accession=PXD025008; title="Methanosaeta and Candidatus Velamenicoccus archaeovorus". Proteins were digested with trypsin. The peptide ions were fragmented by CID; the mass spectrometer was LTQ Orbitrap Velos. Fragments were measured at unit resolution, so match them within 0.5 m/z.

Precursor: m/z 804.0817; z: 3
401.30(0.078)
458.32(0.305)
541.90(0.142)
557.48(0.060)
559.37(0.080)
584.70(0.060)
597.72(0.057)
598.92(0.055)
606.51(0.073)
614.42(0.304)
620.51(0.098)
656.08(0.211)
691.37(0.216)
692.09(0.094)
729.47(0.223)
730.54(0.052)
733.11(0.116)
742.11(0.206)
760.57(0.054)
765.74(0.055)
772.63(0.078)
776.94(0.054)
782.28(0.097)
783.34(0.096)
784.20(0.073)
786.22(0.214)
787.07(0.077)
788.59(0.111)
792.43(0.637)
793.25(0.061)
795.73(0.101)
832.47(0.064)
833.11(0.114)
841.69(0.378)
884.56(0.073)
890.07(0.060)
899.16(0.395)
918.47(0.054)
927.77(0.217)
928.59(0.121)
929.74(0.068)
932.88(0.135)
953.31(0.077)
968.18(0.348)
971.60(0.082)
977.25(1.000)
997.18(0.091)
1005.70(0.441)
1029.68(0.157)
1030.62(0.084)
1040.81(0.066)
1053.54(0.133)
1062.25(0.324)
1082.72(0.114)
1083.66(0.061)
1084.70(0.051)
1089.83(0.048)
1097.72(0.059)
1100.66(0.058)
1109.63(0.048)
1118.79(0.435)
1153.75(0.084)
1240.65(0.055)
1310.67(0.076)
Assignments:
401.30 y3
458.32 y4
557.48 y5
614.42 y6
729.47 y7
928.59 y9
1029.68 y10
1100.66 y11
620.51 b12^2
1310.67 b13
656.08 b13^2
691.37 b14^2
742.11 b15^2
841.69 b17^2
899.16 b18^2
927.77 b19^2
977.25 b20^2
1005.70 b21^2
1062.25 b22^2
1118.79 b23^2
1082.72 y11-18
832.47 b17-18^2
890.07 b18-18^2
918.47 b19-18^2
968.18 b20-18^2
1109.63 b23-18^2
733.11 b15-18^2 or y22^3
997.18 y20-18^2 or b21-17^2
730.54 y7 isotope
929.74 y9 isotope
1030.62 y10 isotope
Putative peptide: VNVSEPDRAEAAAATQADGVGLLR
Probability correct: 0.99
PTMs: none
Molecular formula: C100H168N32O37
Theoretical neutral mass: 2409.2248 Da
Precursor error: -0.6 ppm
Bond coverage: 11 of 23
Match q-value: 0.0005
Precursor neutral mass: 2409.223 Da
Residues whose order the peaks leave open: V1-A12, Q16-A17